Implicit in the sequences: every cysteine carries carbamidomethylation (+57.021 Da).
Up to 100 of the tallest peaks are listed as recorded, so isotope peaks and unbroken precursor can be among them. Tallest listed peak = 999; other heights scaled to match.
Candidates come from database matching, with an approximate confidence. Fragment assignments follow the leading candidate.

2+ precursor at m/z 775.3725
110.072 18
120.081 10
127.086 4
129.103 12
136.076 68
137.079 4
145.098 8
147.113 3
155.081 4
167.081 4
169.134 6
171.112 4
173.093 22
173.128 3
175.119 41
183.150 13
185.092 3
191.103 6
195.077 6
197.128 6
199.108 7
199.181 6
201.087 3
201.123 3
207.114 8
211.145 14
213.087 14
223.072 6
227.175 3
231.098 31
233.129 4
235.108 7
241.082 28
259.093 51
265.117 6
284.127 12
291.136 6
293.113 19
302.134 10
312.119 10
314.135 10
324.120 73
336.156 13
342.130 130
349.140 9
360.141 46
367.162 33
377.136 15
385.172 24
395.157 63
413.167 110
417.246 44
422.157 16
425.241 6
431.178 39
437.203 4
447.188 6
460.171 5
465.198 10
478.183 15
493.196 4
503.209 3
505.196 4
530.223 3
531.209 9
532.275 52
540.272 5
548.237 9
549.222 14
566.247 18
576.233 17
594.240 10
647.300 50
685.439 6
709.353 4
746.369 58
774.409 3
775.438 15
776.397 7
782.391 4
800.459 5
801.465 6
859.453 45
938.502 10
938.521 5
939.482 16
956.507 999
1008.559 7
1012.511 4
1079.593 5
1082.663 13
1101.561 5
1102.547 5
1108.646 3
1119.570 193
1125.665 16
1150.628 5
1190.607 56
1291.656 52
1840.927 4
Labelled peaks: y1 +R (175.119), y3 +LE (417.246), y4 +D (532.275), y5 +D (647.300), y6 +V (746.369), y7 +L (859.453), y8 +P (956.507), y9 +Y (1119.570), y10 +A (1190.607), y11 +T (1291.656), b2 +EE (259.093), b3 +T (360.141), b4 +A (431.178), b5 +Y (594.240), y8-H2O (938.502), y8-NH3 (939.482), y9-H2O (1101.561), y9-NH3 (1102.547), b2-H2O (241.082), b3-H2O (342.130), b4-H2O (413.167), b5-H2O (576.233), a2 (231.098), a5 (566.247), TA-CO internal (145.098), TA-H2O internal (155.081), TA internal (173.093), PL-CO internal (183.150), AY-CO internal (207.114), PL internal (211.145), AY internal (235.108), ETA-H2O internal (284.127), ETA internal (302.134), TAY internal (336.156), PLVD internal (425.241), ETAY internal (465.198), Imm-Y (136.076), Imm-Y iso1 (137.079)
Best hit: EETAYPLVDDLER - secure
Mods: none
Molecular formula: C67H104N16O26
Explained intensity: 79%
Backbone bonds with an ion: 10 of 12
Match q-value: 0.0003

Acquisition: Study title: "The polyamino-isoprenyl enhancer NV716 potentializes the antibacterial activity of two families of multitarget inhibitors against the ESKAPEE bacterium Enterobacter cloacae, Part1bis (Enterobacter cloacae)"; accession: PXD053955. Species sampled: Enterobacter cloacae. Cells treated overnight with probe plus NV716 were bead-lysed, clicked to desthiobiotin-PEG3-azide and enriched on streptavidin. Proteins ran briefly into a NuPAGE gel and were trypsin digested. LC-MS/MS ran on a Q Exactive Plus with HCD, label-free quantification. Conditions of this sample: strain: ATCC 23355; material: cell lysate; extract: streptavidin enrichment of click-labelled proteins. Digestion was done with trypsin. The instrument in this experiment was Q Exactive Plus. Fragment m/z values are singly charged equivalents where a charge could be assigned, and as recorded otherwise.